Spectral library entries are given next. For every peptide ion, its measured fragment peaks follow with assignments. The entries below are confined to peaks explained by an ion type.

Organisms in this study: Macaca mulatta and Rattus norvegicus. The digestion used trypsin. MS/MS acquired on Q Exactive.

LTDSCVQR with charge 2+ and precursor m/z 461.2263
72.081,4 "immonium V"
74.060,6 "immonium T"
84.045,3 "immonium Q-NH3"
86.097,100 "immonium L/I"
101.071,2 "immonium Q"
112.087,2 "immonium R-NH3"
158.091,3 "y(1)-NH3"
175.119,15 "y(1)"
187.143,16 "a(2)"
197.127,3 "b(2)-H2O"
215.138,8 "b(2)"
402.246,2 "y(3)"
592.285,15 "y(5)"
707.310,23 "y(6)"
808.355,12 "y(7)"
Est. probability: 99%

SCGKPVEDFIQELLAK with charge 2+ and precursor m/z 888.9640
129.102,100 "y(1)-H2O"
147.112,12 "y(1)"
200.138,3 "y(2)-H2O"
218.149,14 "y(2)"
289.132,8 "int CGK"
326.170,4 "int PVE"
331.232,9 "y(3)"
358.152,8 "b(4)-H2O"
371.191,3 "int IQE"
376.162,4 "b(4)"
392.143,2 "int EDF"
441.196,4 "int PVED"
444.321,6 "y(4)"
473.214,2 "b(5)"
573.358,4 "y(5)"
588.265,8 "int PVEDF"
701.347,3 "int PVEDFI"
701.414,8 "y(6)"
961.570,3 "y(8)"
963.420,7 "b(9)"
1205.645,15 "y(10)"
1304.700,4 "y(11)"
1333.599,3 "b(12)"
1384.736,3 "y(12)-NH3"
1401.760,89 "y(12)"
Est. probability: 99%